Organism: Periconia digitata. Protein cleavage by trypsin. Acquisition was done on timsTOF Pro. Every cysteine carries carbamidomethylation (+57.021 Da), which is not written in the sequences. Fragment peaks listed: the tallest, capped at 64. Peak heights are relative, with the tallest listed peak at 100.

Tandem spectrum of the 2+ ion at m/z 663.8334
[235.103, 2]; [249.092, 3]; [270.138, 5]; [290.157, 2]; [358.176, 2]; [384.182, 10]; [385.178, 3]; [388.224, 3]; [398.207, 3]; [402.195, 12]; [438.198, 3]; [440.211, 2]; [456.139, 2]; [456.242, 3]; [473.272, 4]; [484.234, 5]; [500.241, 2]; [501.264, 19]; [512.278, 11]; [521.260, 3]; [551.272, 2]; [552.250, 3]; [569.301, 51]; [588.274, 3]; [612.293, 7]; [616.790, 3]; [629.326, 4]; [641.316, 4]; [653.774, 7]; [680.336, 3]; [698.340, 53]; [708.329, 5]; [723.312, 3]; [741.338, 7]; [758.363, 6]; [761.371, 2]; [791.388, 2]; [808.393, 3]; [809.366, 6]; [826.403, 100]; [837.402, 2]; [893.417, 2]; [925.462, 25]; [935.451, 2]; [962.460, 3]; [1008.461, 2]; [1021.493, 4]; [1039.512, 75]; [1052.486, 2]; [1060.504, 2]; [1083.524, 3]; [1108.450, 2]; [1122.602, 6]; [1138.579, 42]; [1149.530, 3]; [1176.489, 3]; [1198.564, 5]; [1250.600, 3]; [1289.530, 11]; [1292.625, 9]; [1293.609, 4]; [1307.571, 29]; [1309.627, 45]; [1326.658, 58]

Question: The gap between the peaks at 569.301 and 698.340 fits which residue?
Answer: The observed gap, 129.039, agrees with the residue mass of glutamate (E), 129.043.

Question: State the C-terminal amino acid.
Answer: Residue: lysine (K).

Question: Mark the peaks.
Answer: 512.278: y5, 569.301: y6 +G, 698.340: y7 +E, 826.403: y8 +Q, 925.462: y9 +V, 1039.512: y10 +N, 1138.579: y11 +V, 402.195: b4, 501.264: b5 +V, 629.326: b6 +Q, 758.363: b7 +E, 398.207: y4-17, 680.336: y7-18, 808.393: y8-18, 809.366: y8-17, 1021.493: y10-18, 270.138: b3-18, 384.182: b4-18, 484.234: b5-17, 612.293: b6-17, 741.338: b7-17, 1008.461: b10-18, 473.272: a5, 1326.658: parent

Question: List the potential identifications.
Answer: {"STVNVQEGPNGPK": "99%"}

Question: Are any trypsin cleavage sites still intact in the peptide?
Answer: Zero missed sites.